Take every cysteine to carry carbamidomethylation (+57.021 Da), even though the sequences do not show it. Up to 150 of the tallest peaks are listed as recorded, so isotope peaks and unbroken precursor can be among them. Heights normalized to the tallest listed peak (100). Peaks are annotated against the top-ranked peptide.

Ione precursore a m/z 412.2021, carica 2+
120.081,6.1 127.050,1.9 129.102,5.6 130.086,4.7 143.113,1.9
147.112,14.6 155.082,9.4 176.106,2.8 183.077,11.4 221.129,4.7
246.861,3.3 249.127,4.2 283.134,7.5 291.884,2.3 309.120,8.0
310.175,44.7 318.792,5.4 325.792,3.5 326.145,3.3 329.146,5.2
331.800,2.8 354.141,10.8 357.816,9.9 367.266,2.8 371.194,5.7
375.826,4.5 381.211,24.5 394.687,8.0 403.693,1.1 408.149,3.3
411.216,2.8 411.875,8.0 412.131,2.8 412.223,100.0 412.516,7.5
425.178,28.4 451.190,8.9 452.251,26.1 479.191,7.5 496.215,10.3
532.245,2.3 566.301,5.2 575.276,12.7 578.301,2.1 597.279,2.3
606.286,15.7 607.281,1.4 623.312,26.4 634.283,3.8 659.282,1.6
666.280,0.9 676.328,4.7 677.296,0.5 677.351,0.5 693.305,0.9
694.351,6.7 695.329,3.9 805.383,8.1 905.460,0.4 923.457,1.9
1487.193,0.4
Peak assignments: 129.102 [y1-H2O] | 130.086 [y1-NH3] | 147.112 [y1] | 183.077 [b2-H2O] | 310.175 [y2] | 354.141 [b4-H2O] | 381.211 [y3] | 403.693 [precursor-NH3²⁺] | 425.178 [b5-H2O] | 452.251 [y4] | 496.215 [b6-H2O] | 566.301 [y5] | 606.286 [y6-NH3] | 623.312 [y6] | 659.282 [b7-H2O] | 677.296 [b7] | 694.351 [y7]
Interpretation: EAGNAAYK
Assignment confidence: high
Next best: none
Mods: none; Formula: C35H54N10O13; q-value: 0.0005; Neutral mass: 822.390 Da

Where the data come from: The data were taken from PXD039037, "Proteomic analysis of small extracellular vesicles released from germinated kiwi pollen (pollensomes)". Origin (species): Actinidia chinensis. Extracellular vesicles (pollensomes) were isolated from the medium of kiwi pollen germinated in vitro and profiled by proteomics. The aim was to characterise the vesicle proteome and its markers such as ALIX homolog. Sample details: material: extracellular vesicles from pollen; treatment: germinated pollen; medium: germination medium (10% sucrose, boric acid, calcium nitrate). Proteins were subjected to digestion with trypsin. Instrument = TripleTOF 6600.